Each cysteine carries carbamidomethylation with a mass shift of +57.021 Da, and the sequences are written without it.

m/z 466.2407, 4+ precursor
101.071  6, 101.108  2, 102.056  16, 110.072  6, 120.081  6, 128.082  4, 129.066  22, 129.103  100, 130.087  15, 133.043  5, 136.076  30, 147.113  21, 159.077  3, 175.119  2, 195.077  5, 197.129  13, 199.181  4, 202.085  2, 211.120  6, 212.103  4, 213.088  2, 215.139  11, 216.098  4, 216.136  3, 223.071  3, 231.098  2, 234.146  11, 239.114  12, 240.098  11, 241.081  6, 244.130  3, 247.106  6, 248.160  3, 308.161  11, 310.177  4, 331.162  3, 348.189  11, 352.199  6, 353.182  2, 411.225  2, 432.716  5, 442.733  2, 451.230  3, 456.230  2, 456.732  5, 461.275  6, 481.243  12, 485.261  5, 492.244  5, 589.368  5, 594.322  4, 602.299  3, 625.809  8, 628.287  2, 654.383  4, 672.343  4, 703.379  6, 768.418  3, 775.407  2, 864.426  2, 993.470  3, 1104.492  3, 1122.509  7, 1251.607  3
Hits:
1. QQIELKEECDKLNSK	99%
Mods: only the fixed ones
Elemental formula: C77H132N22O29S
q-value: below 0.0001
What each peak is: 101.071 = a1 | 101.108 = immonium K | 102.056 = immonium E | 129.103 = y1-H2O | 130.087 = y1-NH3 | 133.043 = immonium C(cam) | 147.113 = y1 | 197.129 = y5^3 | 216.136 = y2-H2O | 234.146 = y2 | 239.114 = b2-H2O | 240.098 = b2-NH3 | 331.162 = y3-NH3 | 348.189 = y3 | 352.199 = b3-H2O | 353.182 = b3-NH3 | 432.716 = y7^2 | 461.275 = y4 | 481.243 = b4-H2O | 589.368 = y5 | 594.322 = b5-H2O | 625.809 = y10^2 | 628.287 = b10-H2O^2 | 864.426 = y7 | 993.470 = y8 | 1104.492 = y9-H2O | 1122.509 = y9

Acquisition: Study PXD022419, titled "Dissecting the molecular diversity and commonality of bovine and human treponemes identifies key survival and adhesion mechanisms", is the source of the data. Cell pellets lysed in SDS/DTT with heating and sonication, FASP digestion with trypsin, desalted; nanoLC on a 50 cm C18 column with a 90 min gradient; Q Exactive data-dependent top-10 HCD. Sample conditions: material: cell pellet. Enzymatic digestion was performed using trypsin. Tandem mass spectra were obtained on Q Exactive.